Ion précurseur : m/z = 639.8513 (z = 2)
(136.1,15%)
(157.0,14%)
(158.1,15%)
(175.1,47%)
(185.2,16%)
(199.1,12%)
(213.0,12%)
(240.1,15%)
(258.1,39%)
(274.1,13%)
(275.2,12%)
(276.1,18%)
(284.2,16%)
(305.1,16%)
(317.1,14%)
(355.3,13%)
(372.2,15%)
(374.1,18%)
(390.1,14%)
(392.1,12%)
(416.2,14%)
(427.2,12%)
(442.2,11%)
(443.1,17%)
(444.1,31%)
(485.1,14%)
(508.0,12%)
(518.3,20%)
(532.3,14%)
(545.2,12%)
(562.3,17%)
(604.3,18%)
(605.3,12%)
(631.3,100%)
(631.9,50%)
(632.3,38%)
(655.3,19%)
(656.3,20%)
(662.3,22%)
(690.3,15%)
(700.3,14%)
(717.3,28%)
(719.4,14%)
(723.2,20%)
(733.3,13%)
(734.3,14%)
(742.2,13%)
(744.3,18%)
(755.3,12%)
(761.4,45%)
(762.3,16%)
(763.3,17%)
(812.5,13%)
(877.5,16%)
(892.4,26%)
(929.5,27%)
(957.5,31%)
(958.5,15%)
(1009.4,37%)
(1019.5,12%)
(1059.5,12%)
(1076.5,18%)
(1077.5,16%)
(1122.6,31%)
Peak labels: 175.1 = y1 +R | 518.3 = y4 +PVF | 717.3 = y6 +QA | 1009.4 = y8 +YE | 1122.6 = y9 +L | 562.3 = b4 | 690.3 = b5 +Q | 761.4 = b6 +A | 957.5 = b8 +PV | 157.0 = y1-H2O | 305.1 = y2-NH3 | 700.3 = y6-NH3 | 416.2 = b3-NH3 | 545.2 = b4-NH3 | 744.3 = b6-NH3 | 662.3 = a5 | 929.5 = a8 | 136.1 = imm(Y) | 762.3 = b6 iso1 | 958.5 = b8 iso1
Top candidate: RLYEQAPVFR
Confidence in the match: confident
Alternative assignments: n/a
Mods: none
Chemical formula: C59H91N17O15
Calculated monoisotopic mass: 1277.6881 Da
Explained intensity: 35%
Protein's organism: Trichodesmium erythraeum
Stretches of unproven order: Y3-E4, P7-V8

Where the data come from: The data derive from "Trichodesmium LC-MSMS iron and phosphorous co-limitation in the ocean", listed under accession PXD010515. In terms of species, the sample is from Trichodesmium erythraeum IMS101. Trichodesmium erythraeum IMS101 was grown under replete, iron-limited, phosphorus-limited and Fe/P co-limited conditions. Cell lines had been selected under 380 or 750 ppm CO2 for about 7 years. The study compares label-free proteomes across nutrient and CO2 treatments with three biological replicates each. Sample details: strain: IMS101. The proteins were cleaved with trypsin. Tandem mass spectra were obtained on Orbitrap Fusion. Expect fragment mass errors of up to 0.5 m/z.